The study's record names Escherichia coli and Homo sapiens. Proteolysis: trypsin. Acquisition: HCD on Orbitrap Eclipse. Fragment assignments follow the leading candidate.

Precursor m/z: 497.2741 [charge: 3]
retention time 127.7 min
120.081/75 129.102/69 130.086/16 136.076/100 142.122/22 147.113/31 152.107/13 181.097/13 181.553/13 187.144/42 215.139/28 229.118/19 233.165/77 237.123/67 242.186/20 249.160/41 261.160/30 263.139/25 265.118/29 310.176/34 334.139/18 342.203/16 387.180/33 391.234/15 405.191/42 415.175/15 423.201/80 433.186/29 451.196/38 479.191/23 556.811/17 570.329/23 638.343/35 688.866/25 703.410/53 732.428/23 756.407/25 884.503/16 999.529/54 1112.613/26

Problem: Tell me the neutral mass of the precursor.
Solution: 1488.800 Da, found by subtracting 1.00728 from the m/z and multiplying the difference by 3.

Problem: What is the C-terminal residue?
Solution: Lysine, K.

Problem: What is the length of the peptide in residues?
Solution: 11 residues.

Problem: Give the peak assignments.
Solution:
y1+	147.113
y2+	310.176
y4+	570.329
y5+	756.407
y6+	884.503
y7+	999.529
y8+	1112.613
y8++	556.811
y9++	638.343
y10++	688.866
b2+	215.139
y1-H2O+	129.102
y1-NH3+	130.086
a2+	187.144
immonium F	120.081
immonium Y	136.076

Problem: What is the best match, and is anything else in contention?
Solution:
1. LTYIDKWFLYK: very strong

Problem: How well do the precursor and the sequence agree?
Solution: m/z calculated: 497.2745. Resulting error: -0.8 ppm.

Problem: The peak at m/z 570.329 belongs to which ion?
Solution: m/z 570.329 is due to y4+, that is, the last 4 residues (FLYK), charge 1+.

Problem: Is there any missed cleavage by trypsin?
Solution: 1, located after K6.

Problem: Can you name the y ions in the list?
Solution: y1, y2, y4, y5, y6, y7, y8, y9 and y10.